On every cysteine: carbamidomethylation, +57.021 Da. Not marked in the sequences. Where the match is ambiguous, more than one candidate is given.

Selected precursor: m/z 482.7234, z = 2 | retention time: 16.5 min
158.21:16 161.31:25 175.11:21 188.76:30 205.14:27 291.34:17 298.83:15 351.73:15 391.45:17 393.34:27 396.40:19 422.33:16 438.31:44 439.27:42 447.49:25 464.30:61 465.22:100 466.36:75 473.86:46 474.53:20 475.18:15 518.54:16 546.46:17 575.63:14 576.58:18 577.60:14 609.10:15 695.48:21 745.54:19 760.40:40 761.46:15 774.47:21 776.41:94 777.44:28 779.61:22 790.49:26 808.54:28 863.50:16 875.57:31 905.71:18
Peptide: TSTVHSFDA (firm)
PTMs: none
Precursor error: +2.6 ppm
Intensity explained: 33%
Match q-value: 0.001
Organism: Streptomyces lividans
Measured neutral mass: 963.432 Da
Order not fixed by the main ion series: T3-H5, S6-F7
Explained peaks:
  205.14 y2
  438.31 b8^2
  439.27 y4
  473.86 p-18^2
  760.40 b7
  761.46 b7 isotope
  776.41 y7
  777.44 y7 isotope
  863.50 y8
  875.57 b8

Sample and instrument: The biological source of the sample is Streptomyces lividans TK24. Digestion was done with trypsin. Peptide fragmentation: CID. Fragment masses are of low resolution, good to about 0.5 m/z.